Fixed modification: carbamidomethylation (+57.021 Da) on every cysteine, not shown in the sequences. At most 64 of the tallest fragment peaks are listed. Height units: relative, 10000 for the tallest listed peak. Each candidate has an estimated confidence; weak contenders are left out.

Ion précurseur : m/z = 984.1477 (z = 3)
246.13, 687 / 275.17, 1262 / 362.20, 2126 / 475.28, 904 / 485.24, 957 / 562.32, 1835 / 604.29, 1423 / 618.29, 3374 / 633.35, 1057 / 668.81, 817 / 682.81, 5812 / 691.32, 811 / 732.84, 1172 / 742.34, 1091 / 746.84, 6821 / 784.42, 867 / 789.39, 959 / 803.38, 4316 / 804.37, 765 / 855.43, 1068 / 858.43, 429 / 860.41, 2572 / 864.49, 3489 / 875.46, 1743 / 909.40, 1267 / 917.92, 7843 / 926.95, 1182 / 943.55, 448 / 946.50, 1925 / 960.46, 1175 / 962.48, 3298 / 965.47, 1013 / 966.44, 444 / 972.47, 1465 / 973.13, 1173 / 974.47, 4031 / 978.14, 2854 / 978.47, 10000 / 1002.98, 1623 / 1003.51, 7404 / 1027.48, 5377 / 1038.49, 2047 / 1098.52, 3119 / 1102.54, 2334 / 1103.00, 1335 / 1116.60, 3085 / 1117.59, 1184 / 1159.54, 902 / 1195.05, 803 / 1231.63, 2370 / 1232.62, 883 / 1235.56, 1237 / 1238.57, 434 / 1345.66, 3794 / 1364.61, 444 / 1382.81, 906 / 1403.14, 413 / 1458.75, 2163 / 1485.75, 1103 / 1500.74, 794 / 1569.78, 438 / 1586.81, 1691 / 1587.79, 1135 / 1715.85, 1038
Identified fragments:
- y3 +GAK, 275.17
- y4 +S, 362.20
- y5 +L, 475.28
- y6 +S, 562.32
- y7 +A, 633.35
- y9 +QN, 875.46
- y10 +A, 946.50
- y11 +G, 1003.51
- y12 +L, 1116.60
- y13 +D, 1231.63
- y14 +N, 1345.66
- y15 +L, 1458.75
- y16 +Q, 1586.81
- y17 +E, 1715.85
- y17²⁺, 858.43
- y18²⁺ +H, 926.95
- y19²⁺ +A, 962.48
- b4, 485.24
- b6 +QE, 742.34
- b7 +L, 855.43
- b9 +GD, 1027.48
- b10 +A, 1098.52
- b11 +H, 1235.56
- b11²⁺, 618.29
- b12 +E, 1364.61
- b12²⁺, 682.81
- b13²⁺ +Q, 746.84
- b14²⁺ +L, 803.38
- b15²⁺ +N, 860.41
- b16²⁺ +D, 917.92
- b17²⁺ +L, 974.47
- b18²⁺ +G, 1002.98
- b19²⁺ +A, 1038.49
- b21²⁺ +QN, 1159.54
- b22²⁺ +A, 1195.05
- b23²⁺ +S, 1238.57
- y16-NH3, 1569.78
- b16-NH3²⁺, 909.40
- b17-H2O²⁺, 965.47
- prec-H2O³⁺, 978.14
- prec-NH3³⁺, 978.47
Peptide call: RQAEQELGDAHEQLNDLGAQNASLSGAK
Match confidence: almost certain
Mods: none; Elemental formula: C120H196N40O47; Monoisotopic mass: 2949.4177 Da; Residues the ladder does not order: R1-E4, Q5-E6, G8-D9, Q20-N21, G26-K28

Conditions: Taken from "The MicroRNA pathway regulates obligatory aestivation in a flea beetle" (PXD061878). Material from Psylliodes chrysocephalus was analysed. Sample details: material: whole body, adult females (pool of 4). Proteins were proteolysed with trypsin. Instrument: Q Exactive, HCD.